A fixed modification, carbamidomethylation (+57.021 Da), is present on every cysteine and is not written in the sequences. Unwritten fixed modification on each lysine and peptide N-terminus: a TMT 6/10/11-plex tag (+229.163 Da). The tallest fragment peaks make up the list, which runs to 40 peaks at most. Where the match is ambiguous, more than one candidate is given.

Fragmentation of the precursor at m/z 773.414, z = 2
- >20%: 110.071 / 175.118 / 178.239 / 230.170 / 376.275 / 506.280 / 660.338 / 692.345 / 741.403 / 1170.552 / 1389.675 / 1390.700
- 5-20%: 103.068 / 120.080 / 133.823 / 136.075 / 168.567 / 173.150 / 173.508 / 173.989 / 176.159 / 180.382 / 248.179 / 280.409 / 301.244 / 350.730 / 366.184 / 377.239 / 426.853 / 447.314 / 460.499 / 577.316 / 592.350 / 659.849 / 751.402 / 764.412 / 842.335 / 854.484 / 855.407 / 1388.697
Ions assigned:
imm(F): 120.080
imm(Y): 136.075
intact tag: 230.170
y1: 376.275
b1: 377.239
b2: 506.280
b3: 577.316
y3: 592.350
b4: 692.345
precursor-H2O²⁺: 764.412
y5: 854.484
b5: 855.407
b8: 1170.552
Assignment: FEADYVTDK
How sure: secure
Other possibilities: -
Mods: only the fixed ones | Calculated mass: 1544.8128 Da | Matched intensity: 48% | Cleavages seen: 7 of 8 | Source protein: Motile sperm domain containing 2 (MOSPD2, A0ABI7VZE0) | Position in protein: 20-28 | Protein's organism: Felis catus | Precursor neutral mass: 1544.813 Da | Residues whose order the peaks leave open: T7-D8

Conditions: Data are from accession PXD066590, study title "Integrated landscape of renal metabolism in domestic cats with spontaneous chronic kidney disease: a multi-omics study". The analysed material came from Felis catus. The sample: material: kidney cortex. Enzymatic digestion was performed using trypsin. Run on Orbitrap Fusion Lumos.